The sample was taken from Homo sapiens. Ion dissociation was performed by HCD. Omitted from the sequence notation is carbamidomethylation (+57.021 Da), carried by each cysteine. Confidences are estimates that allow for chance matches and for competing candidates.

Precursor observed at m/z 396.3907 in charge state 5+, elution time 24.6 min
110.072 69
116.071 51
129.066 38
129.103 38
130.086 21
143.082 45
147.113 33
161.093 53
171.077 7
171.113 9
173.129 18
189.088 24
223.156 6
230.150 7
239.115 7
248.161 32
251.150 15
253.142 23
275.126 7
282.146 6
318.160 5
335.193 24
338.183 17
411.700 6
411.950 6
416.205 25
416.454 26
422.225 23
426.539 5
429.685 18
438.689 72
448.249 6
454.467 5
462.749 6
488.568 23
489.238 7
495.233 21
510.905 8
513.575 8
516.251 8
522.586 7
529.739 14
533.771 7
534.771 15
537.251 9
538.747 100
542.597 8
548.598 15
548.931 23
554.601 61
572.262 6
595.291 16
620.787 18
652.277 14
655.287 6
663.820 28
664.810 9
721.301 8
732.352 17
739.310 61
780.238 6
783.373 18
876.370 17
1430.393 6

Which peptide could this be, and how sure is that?
GASTPTHHLSLHSDDSSTK, probability 99%

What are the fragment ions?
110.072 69 imm. H
116.071 51 y2-17^2
129.066 38 b2
129.103 38 y1-18
130.086 21 y1-17
143.082 45 unassigned
147.113 33 y1
161.093 53 internal ST-28
171.077 7 internal ST-18
171.113 9 unassigned
173.129 18 unassigned
189.088 24 internal ST
223.156 6 internal HL-28
230.150 7 y2-18
239.115 7 internal TH
248.161 32 y2
251.150 15 internal HL
253.142 23 unassigned
275.126 7 internal HH
282.146 6 unassigned
318.160 5 unassigned
335.193 24 y3
338.183 17 internal HLS
411.700 6 unassigned
411.950 6 unassigned
416.205 25 unassigned
416.454 26 unassigned
422.225 23 y4
426.539 5 unassigned
429.685 18 y8-18^2
438.689 72 y8^2
448.249 6 unassigned
454.467 5 unassigned
462.749 6 unassigned
488.568 23 y13^3
489.238 7 unassigned
495.233 21 y9^2
510.905 8 unassigned
513.575 8 unassigned
516.251 8 unassigned
522.586 7 unassigned
529.739 14 y10-18^2
533.771 7 unassigned
534.771 15 unassigned
537.251 9 y5
538.747 100 y10^2
542.597 8 unassigned
548.598 15 unassigned
548.931 23 unassigned
554.601 61 y15^3
572.262 6 unassigned
595.291 16 y11^2
620.787 18 unassigned
652.277 14 y6
655.287 6 unassigned
663.820 28 unassigned
664.810 9 unassigned
721.301 8 y7-18
732.352 17 y13^2
739.310 61 y7
780.238 6 unassigned
783.373 18 unassigned
876.370 17 y8
1430.393 6 unassigned

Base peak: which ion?
Ion: y10^2. m/z: 538.747. Corresponds to the last 10 residues (SLHSDDSSTK), charge 2+.

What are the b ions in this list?
b2.

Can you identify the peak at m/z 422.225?
What appears at m/z 422.225 is y4, namely the last 4 residues (SSTK), charge 1+.